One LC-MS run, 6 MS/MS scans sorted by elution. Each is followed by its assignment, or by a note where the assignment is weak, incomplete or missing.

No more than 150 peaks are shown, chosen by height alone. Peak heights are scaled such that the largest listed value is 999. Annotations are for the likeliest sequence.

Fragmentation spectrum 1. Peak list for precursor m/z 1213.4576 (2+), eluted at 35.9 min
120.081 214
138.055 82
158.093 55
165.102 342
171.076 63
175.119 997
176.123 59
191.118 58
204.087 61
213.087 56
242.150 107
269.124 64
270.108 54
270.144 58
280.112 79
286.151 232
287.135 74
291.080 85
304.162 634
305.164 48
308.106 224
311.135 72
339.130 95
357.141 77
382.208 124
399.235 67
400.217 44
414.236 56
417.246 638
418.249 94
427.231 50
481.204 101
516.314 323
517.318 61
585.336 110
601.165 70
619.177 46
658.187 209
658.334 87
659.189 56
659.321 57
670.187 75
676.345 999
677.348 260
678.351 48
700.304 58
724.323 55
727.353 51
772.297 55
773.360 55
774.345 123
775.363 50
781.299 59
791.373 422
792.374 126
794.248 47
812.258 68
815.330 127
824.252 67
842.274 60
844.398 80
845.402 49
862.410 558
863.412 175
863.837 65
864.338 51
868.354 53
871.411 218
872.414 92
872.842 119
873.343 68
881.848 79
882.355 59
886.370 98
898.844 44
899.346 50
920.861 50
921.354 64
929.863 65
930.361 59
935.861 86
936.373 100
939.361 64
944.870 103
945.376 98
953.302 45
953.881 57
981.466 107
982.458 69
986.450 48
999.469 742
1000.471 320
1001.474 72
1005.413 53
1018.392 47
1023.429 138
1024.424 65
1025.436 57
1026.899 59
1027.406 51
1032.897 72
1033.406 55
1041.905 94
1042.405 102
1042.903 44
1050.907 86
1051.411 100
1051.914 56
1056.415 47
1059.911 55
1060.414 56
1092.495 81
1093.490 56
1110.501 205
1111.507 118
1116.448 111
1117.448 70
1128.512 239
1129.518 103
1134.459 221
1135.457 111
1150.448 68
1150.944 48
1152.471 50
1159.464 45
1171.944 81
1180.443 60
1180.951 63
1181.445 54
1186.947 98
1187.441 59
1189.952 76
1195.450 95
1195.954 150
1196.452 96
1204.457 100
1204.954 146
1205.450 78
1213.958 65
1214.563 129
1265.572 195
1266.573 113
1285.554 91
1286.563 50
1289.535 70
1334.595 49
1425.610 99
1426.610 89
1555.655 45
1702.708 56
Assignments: [(120.081, "immonium F"), (158.093, "y1-NH3"), (175.119, "y1"), (176.123, "y1 isotope"), (280.112, "a2"), (286.151, "y2-H2O"), (287.135, "y2-NH3"), (304.162, "y2"), (305.164, "y2 isotope"), (308.106, "b2"), (399.235, "y3-H2O"), (400.217, "y3-NH3"), (417.246, "y3"), (418.249, "y3 isotope"), (516.314, "y4"), (517.318, "y4 isotope"), (601.165, "b5"), (658.334, "y5-H2O"), (659.321, "y5-NH3"), (670.187, "b6-H2O"), (676.345, "y5"), (677.348, "y5 isotope"), (678.351, "y5 2nd isotope"), (773.360, "y6-H2O"), (774.345, "y6-NH3"), (791.373, "y6"), (792.374, "y6 isotope"), (844.398, "y7-H2O"), (845.402, "y7-H2O isotope"), (862.410, "y7"), (863.412, "y7 isotope"), (981.466, "y8-H2O"), (999.469, "y8"), (1000.471, "y8 isotope"), (1001.474, "y8 2nd isotope"), (1050.907, "y18-H2O^2+"), (1051.411, "y18-H2O^2+ isotope"), (1051.914, "y18-H2O^2+ 2nd isotope"), (1059.911, "y18^2+"), (1060.414, "y18^2+ isotope"), (1110.501, "y9-H2O"), (1111.507, "y9-H2O isotope"), (1128.512, "y9"), (1129.518, "y9 isotope"), (1204.457, "precursor-H2O^2+"), (1204.954, "precursor-H2O^2+ isotope"), (1205.450, "precursor-H2O^2+ 2nd isotope"), (1265.572, "y10"), (1266.573, "y10 isotope"), (1425.610, "y11"), (1426.610, "y11 isotope")]
Shortlist:
- FC[+57.0215]PDGSPSEC[+57.0215]HEHADC[+57.0215]VLER with an aluminium ion in place of three protons (+23.958 Da) (unlocalised) (confidence 0.90)
Organism: Homo sapiens

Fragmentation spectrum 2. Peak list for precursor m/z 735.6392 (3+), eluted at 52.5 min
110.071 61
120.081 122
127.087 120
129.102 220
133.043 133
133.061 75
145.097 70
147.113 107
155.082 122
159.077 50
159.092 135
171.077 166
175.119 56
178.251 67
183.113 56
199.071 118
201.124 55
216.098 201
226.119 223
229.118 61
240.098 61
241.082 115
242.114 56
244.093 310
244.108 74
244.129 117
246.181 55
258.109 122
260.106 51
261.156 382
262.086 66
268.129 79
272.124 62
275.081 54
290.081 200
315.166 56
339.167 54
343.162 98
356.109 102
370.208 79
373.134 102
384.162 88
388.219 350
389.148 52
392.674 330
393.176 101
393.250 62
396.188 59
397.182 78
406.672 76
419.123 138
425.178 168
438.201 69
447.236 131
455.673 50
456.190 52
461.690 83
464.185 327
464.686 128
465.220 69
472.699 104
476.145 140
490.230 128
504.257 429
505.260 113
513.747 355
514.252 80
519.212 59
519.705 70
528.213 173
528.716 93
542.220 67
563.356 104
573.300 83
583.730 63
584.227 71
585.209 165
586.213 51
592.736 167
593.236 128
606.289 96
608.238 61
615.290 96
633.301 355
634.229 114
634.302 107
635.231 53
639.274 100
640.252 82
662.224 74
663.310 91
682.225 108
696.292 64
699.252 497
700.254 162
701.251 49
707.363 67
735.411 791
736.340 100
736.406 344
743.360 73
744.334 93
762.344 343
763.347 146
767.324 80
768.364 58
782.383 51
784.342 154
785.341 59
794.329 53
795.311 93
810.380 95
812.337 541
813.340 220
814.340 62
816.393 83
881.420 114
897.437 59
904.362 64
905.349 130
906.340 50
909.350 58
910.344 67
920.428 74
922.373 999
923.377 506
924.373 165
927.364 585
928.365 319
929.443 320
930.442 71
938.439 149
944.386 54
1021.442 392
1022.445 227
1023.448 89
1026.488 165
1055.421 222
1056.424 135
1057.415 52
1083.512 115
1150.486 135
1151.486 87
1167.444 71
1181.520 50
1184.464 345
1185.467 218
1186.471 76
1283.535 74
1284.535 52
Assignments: [(110.071, "immonium H"), (129.102, "y1-H2O"), (133.043, "immonium C(cam)"), (147.113, "y1"), (159.077, "b2"), (159.092, "immonium W"), (201.124, "int. ID-CO"), (216.098, "int. DQ-CO"), (229.118, "int. ID"), (240.098, "int. QE-H2O"), (244.093, "int. DQ"), (244.108, "int. GW"), (244.129, "y2-NH3"), (258.109, "int. QE"), (260.106, "int. VC[+57.0215]"), (261.156, "y2"), (262.086, "int. C[+57.0215]E-CO"), (275.081, "int. C[+57.0215]N"), (290.081, "int. C[+57.0215]E"), (343.162, "int. NID"), (373.134, "int. DQE"), (389.148, "int. EVC[+57.0215]"), (397.182, "a4"), (406.672, "b7^2+"), (419.123, "int. C[+57.0215]EE"), (425.178, "b4"), (447.236, "y3"), (455.673, "b8-NH3^2+"), (461.690, "y7^2+"), (464.185, "b8^2+"), (464.686, "b8^2+ isotope"), (476.145, "int. C[+57.0215]EEG"), (504.257, "y4"), (505.260, "y4 isotope"), (519.212, "b9-H2O^2+"), (519.705, "b9-NH3^2+"), (528.213, "b9^2+"), (528.716, "b9^2+ isotope"), (583.730, "b10-H2O^2+"), (584.227, "b10-NH3^2+"), (585.209, "b5"), (586.213, "b5 isotope"), (592.736, "b10^2+"), (593.236, "b10^2+ isotope"), (615.290, "y5-H2O"), (633.301, "y5"), (634.302, "y5 isotope"), (682.225, "b6-NH3"), (699.252, "b6"), (700.254, "b6 isotope"), (744.334, "y6-H2O"), (762.344, "y6"), (763.347, "y6 isotope"), (784.342, "a7"), (785.341, "a7 isotope"), (794.329, "b7-H2O"), (795.311, "b7-NH3"), (812.337, "b7"), (813.340, "b7 isotope"), (814.340, "b7 2nd isotope"), (904.362, "y7-H2O"), (905.349, "y7-NH3"), (909.350, "b8-H2O"), (910.344, "b8-NH3"), (922.373, "y7"), (923.377, "y7 isotope"), (924.373, "y7 2nd isotope"), (927.364, "b8"), (928.365, "b8 isotope"), (1021.442, "y8"), (1022.445, "y8 isotope"), (1023.448, "y8 2nd isotope"), (1055.421, "b9"), (1056.424, "b9 isotope"), (1150.486, "y9"), (1151.486, "y9 isotope"), (1167.444, "b10-NH3"), (1184.464, "b10"), (1185.467, "b10 isotope"), (1186.471, "b10 2nd isotope"), (1283.535, "b11"), (1284.535, "b11 isotope")]
Shortlist:
- TGEHC[+57.0215]NIDQEVC[+57.0215]EEGWNK (confidence 0.99)
Mods: carbamidomethylation on C5 and carbamidomethylation on C12 | Explained intensity: 64% | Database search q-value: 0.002 | Organism: Homo sapiens | Peptide ends: one end was not made by the enzyme

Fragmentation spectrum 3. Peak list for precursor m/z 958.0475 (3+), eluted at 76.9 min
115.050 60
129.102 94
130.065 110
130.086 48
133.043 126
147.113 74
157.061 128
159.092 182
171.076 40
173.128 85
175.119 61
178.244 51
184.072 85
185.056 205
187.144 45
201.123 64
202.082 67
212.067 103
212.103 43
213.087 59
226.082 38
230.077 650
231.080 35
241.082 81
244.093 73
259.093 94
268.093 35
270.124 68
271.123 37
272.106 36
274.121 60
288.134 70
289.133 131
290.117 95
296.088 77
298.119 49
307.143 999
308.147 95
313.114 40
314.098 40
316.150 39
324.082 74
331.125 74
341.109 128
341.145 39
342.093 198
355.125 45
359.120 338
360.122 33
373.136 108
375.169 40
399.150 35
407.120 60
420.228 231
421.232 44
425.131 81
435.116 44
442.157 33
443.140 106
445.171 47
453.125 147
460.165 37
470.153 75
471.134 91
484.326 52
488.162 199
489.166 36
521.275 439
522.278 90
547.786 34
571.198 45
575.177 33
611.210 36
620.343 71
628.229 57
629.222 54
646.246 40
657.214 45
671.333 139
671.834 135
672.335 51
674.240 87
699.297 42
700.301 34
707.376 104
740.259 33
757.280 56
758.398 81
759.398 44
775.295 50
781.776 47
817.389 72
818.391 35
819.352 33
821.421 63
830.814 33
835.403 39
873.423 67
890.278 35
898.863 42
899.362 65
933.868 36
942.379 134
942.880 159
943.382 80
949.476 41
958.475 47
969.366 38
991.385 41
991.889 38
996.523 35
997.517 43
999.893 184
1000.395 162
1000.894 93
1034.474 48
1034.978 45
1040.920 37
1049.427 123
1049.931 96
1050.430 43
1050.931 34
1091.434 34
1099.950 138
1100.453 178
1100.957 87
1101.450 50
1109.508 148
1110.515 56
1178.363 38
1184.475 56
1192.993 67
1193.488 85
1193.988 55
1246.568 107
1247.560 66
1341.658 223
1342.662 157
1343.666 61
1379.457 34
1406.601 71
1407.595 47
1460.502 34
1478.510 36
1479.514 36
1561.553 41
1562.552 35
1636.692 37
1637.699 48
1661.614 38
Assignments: [(129.102, "y1-H2O"), (130.086, "y1-NH3"), (133.043, "immonium C(cam)"), (147.113, "y1"), (159.092, "immonium W"), (173.128, "int. TV-CO"), (201.123, "int. TV"), (202.082, "a2"), (212.067, "b2-H2O"), (230.077, "b2"), (231.080, "b2 isotope"), (241.082, "int. EE-H2O"), (259.093, "int. EE"), (270.124, "int. WT-H2O"), (274.121, "int. IC[+57.0215]"), (288.134, "int. WT"), (289.133, "y2-H2O"), (290.117, "y2-NH3"), (307.143, "y2"), (308.147, "y2 isotope"), (316.150, "int. TVD"), (331.125, "a3"), (341.109, "b3-H2O"), (342.093, "b3-NH3"), (359.120, "b3"), (360.122, "b3 isotope"), (375.169, "int. TIC[+57.0215]"), (420.228, "y3"), (421.232, "y3 isotope"), (445.171, "int. EEW"), (460.165, "a4"), (470.153, "b4-H2O"), (471.134, "b4-NH3"), (488.162, "b4"), (489.166, "b4 isotope"), (521.275, "y4"), (522.278, "y4 isotope"), (620.343, "y5"), (646.246, "a5"), (657.214, "b5-NH3"), (674.240, "b5"), (707.376, "y6"), (757.280, "b6-H2O"), (775.295, "b6"), (821.421, "y7"), (898.863, "y14^2+"), (899.362, "y14^2+ isotope"), (933.868, "y15-NH3^2+"), (942.379, "y15^2+"), (942.880, "y15^2+ isotope"), (943.382, "y15^2+ 2nd isotope"), (949.476, "y8"), (999.893, "y16^2+"), (1000.395, "y16^2+ isotope"), (1000.894, "y16^2+ 2nd isotope"), (1040.920, "y17-NH3^2+"), (1049.427, "y17^2+"), (1049.931, "y17^2+ isotope"), (1050.430, "y17^2+ 2nd isotope"), (1050.931, "y17^2+ 3rd isotope"), (1091.434, "y18-NH3^2+"), (1099.950, "y18^2+"), (1100.453, "y18^2+ isotope"), (1100.957, "y18^2+ 2nd isotope"), (1101.450, "y18^2+ 3rd isotope"), (1109.508, "y9"), (1110.515, "y9 isotope"), (1184.475, "y19-NH3^2+"), (1192.993, "y19^2+"), (1193.488, "y19^2+ isotope"), (1193.988, "y19^2+ 2nd isotope"), (1246.568, "y10"), (1247.560, "y10 isotope"), (1406.601, "y11"), (1407.595, "y11 isotope"), (1636.692, "y13"), (1637.699, "y13 isotope")]
Shortlist:
- NN[+0.9840]EEWTVDSC[+57.0215]TEC[+57.0215]HC[+57.0215]QNSVTIC[+57.0215]K (confidence 0.70)
- N[+0.9840]NEEWTVDSC[+57.0215]TEC[+57.0215]HC[+57.0215]QNSVTIC[+57.0215]K (confidence 0.25)
Organism: Homo sapiens

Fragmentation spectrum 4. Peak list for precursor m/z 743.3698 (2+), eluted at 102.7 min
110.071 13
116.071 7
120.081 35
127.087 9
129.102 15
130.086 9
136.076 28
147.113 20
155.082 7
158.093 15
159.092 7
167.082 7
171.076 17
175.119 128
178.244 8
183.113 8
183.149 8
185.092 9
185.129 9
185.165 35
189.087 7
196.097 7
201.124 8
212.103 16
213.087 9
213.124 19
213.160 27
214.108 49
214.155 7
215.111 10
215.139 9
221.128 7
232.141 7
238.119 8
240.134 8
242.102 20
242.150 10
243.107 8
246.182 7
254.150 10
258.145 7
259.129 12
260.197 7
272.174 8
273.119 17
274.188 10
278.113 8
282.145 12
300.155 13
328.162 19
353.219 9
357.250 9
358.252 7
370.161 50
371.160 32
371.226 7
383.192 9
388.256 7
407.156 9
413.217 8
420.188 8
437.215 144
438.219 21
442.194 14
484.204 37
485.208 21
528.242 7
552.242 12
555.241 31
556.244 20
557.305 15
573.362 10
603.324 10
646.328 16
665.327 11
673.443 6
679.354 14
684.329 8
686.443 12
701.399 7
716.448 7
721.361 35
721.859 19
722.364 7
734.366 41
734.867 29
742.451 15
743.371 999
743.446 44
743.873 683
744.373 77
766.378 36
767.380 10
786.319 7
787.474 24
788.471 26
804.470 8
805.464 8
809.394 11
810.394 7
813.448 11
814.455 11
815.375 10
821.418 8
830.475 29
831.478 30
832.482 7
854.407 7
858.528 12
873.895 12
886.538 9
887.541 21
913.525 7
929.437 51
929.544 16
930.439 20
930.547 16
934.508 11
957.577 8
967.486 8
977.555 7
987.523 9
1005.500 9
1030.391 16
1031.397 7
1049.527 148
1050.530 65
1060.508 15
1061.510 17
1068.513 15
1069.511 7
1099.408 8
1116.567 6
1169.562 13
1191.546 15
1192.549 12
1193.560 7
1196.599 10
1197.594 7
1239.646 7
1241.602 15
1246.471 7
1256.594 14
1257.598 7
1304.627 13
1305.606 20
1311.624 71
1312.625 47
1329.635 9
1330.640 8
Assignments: [(120.081, "immonium F"), (136.076, "immonium Y"), (158.093, "y1-NH3"), (171.076, "int. ST-H2O"), (175.119, "y1"), (183.113, "int. IS-H2O"), (185.129, "a2"), (189.087, "int. ST"), (201.124, "int. IS"), (213.124, "b2"), (215.139, "int. TL"), (273.119, "y2-NH3"), (282.145, "b3-H2O"), (300.155, "b3"), (383.192, "b4-H2O"), (420.188, "y3-NH3"), (437.215, "y3"), (438.219, "y3 isotope"), (552.242, "y4"), (557.305, "b5"), (665.327, "y5"), (734.366, "precursor-H2O^2+"), (734.867, "precursor-H2O^2+ isotope"), (743.371, "precursor^2+"), (743.873, "precursor^2+ isotope"), (744.373, "precursor^2+ 2nd isotope"), (766.378, "y6"), (767.380, "y6 isotope"), (821.418, "b7"), (929.437, "y7"), (930.439, "y7 isotope"), (934.508, "b8"), (1049.527, "b9"), (1050.530, "b9 isotope"), (1068.513, "y8-NH3"), (1069.511, "y8-NH3 isotope"), (1169.562, "y9-NH3"), (1196.599, "b10"), (1197.594, "b10 isotope"), (1256.594, "y10-NH3"), (1257.598, "y10-NH3 isotope"), (1311.624, "b11"), (1312.625, "b11 isotope")]
Shortlist:
- [+27.9949]-AISTRYTLDFDR (confidence 0.85)
Mods: formylation on the N-terminus | Explained intensity: 67% | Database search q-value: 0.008 | Organism: Homo sapiens

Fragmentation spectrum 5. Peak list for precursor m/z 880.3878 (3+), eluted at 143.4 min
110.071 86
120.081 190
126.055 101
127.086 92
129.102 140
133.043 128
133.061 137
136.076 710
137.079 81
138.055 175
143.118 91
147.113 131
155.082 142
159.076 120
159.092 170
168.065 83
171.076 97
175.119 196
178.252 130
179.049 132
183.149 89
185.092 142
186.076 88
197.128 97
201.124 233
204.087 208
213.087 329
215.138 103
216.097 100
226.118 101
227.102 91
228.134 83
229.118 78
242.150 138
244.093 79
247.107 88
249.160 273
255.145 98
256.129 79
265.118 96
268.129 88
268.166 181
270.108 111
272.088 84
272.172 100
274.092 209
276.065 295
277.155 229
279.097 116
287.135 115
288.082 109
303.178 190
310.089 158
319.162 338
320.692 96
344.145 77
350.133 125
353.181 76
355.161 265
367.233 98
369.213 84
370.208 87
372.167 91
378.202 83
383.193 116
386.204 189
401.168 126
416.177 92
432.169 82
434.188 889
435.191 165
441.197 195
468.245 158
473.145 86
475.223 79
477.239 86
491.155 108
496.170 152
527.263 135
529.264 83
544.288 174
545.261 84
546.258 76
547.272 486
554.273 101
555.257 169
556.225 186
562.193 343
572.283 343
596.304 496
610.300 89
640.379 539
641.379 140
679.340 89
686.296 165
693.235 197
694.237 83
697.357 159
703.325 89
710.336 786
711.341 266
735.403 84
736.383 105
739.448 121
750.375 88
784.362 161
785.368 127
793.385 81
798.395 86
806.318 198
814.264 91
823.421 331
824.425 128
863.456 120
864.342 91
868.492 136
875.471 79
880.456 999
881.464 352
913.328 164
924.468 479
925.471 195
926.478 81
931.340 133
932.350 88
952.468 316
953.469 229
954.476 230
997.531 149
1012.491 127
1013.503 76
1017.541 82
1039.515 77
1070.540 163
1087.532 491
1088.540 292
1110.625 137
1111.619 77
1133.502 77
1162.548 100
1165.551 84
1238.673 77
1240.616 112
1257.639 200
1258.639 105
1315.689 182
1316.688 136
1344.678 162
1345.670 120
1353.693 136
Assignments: [(129.102, "y1-H2O"), (133.043, "immonium C(cam)"), (136.076, "immonium Y"), (137.079, "immonium Y isotope"), (147.113, "y1"), (276.065, "b2"), (287.135, "int. SQA"), (288.082, "int. N[+0.9840]GD"), (319.162, "y3"), (378.202, "int. LYT"), (401.168, "int. LN[+0.9840]GD"), (416.177, "y4-H2O"), (434.188, "y4"), (435.191, "y4 isotope"), (473.145, "b4-H2O"), (491.155, "b4"), (529.264, "y5-H2O"), (547.272, "y5"), (562.193, "b5"), (693.235, "b6"), (694.237, "b6 isotope"), (710.336, "y6"), (711.341, "y6 isotope"), (806.318, "b7"), (823.421, "y7"), (824.425, "y7 isotope"), (924.468, "y8"), (925.471, "y8 isotope"), (926.478, "y8 2nd isotope"), (1087.532, "y9"), (1088.540, "y9 isotope"), (1240.616, "y11-NH3"), (1257.639, "y11"), (1258.639, "y11 isotope"), (1344.678, "y12"), (1345.670, "y12 isotope")]
Shortlist:
- DC[+57.0215]SQAMLN[+0.9840]GDTTSGLYTIYLN[+0.9840]GDK (confidence 0.90)
Mods: carbamidomethylation on C2, deamidation on N8 and deamidation on N21 | Explained intensity: 34% | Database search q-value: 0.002 | Organism: Homo sapiens

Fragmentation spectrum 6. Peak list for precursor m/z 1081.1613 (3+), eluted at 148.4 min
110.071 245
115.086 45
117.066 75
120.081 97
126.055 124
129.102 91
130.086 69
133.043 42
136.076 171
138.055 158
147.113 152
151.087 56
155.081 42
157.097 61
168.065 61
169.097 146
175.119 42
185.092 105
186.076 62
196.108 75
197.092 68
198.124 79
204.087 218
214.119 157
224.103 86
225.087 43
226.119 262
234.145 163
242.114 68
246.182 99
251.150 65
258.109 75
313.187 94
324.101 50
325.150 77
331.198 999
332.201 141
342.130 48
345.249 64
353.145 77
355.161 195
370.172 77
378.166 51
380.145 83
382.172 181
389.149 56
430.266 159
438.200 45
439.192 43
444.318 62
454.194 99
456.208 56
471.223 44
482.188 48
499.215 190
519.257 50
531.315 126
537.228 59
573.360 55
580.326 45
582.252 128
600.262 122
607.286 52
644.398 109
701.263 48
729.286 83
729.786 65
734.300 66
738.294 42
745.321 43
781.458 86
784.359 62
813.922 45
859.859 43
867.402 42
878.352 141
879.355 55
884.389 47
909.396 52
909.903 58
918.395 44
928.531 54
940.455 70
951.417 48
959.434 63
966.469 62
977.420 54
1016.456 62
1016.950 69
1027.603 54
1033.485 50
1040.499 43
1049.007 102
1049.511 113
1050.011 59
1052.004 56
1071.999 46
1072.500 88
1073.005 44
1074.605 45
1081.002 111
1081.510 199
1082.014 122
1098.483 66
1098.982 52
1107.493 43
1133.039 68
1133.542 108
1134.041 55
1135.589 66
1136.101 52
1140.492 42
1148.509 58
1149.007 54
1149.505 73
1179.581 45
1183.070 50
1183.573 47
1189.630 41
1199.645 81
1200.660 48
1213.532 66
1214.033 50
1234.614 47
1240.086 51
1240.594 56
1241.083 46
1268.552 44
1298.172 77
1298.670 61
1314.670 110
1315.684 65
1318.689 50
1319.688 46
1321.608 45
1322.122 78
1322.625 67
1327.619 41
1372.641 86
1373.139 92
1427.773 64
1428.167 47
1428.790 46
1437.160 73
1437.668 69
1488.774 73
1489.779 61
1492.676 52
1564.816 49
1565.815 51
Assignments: [(110.071, "immonium H"), (117.066, "a1"), (120.081, "immonium F"), (129.102, "y1-H2O"), (130.086, "y1-NH3"), (133.043, "immonium C(cam)"), (136.076, "immonium Y"), (147.113, "y1"), (157.097, "y3-H2O^2+"), (185.092, "int. PS"), (198.124, "int. PQ-CO"), (214.119, "a2"), (224.103, "b2-H2O"), (226.119, "int. PQ"), (234.145, "y2"), (242.114, "b2"), (251.150, "int. HL"), (258.109, "int. QE"), (313.187, "y3-H2O"), (324.101, "int. YC[+57.0215]"), (331.198, "y3"), (332.201, "y3 isotope"), (353.145, "b3-NH3"), (355.161, "int. PQE"), (370.172, "b3"), (378.166, "int. YDV"), (380.145, "int. TYD"), (430.266, "y4"), (456.208, "int. PQET"), (471.223, "a4"), (482.188, "b4-NH3"), (499.215, "b4"), (531.315, "y5"), (582.252, "b5-H2O"), (600.262, "b5"), (644.398, "y6"), (734.300, "int. PQETYD"), (745.321, "b6-H2O"), (781.458, "y7"), (878.352, "b7"), (879.355, "b7 isotope"), (928.531, "y8"), (977.420, "b8"), (1027.603, "y9"), (1133.039, "y19^2+"), (1133.542, "y19^2+ isotope"), (1134.041, "y19^2+ 2nd isotope"), (1140.492, "b9"), (1199.645, "y11"), (1240.086, "y21^2+"), (1240.594, "y21^2+ isotope"), (1314.670, "y12"), (1315.684, "y12 isotope"), (1321.608, "y22^2+"), (1564.816, "y14"), (1565.815, "y14 isotope")]
Shortlist:
- [+57.0215]-SPQETYDVYC[+57.0215]YVDHLDGDVFHLTVPSK (confidence 0.75)

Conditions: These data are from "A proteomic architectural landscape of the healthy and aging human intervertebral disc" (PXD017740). Species of origin: Homo sapiens. Conditions of this sample: material: intervertebral disc; extract: 4M guanidine hydrochloride extract, tryptic peptides; fraction: high pH reversed-phase fraction 2. Proteins were digested with trypsin. Instrument: Orbitrap Fusion Lumos; fragmentation: HCD.